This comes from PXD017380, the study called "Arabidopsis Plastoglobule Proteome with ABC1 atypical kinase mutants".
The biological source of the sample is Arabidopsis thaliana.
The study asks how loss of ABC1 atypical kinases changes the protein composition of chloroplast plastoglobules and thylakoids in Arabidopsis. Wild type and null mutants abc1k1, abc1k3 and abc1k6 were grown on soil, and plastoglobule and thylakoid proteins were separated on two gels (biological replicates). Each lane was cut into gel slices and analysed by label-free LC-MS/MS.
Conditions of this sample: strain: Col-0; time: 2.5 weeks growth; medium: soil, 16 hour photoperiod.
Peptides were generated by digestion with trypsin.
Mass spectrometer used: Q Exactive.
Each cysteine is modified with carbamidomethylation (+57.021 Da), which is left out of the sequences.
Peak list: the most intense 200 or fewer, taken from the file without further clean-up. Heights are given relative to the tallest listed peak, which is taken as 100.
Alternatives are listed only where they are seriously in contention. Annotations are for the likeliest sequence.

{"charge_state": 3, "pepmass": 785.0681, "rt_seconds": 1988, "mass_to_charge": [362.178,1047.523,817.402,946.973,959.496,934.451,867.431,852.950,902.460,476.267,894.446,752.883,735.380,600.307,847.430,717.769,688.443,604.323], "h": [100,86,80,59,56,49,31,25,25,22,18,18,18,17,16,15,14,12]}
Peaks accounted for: y8 at 847.430, y9 +S at 934.451, y10 +L at 1047.523, y17^2 at 946.973, b3 +FDV at 362.178, b15-NH3^2 at 852.950, PQHI internal at 476.267, PQHIQ internal at 604.323
Candidate peptides:
#1 FDVVPQHIQNQLSSKDQEVAA 90%
Calculated mass: 2352.1710 Da
Error: +4.9 ppm
Backbone bonds with an ion: 5 of 20
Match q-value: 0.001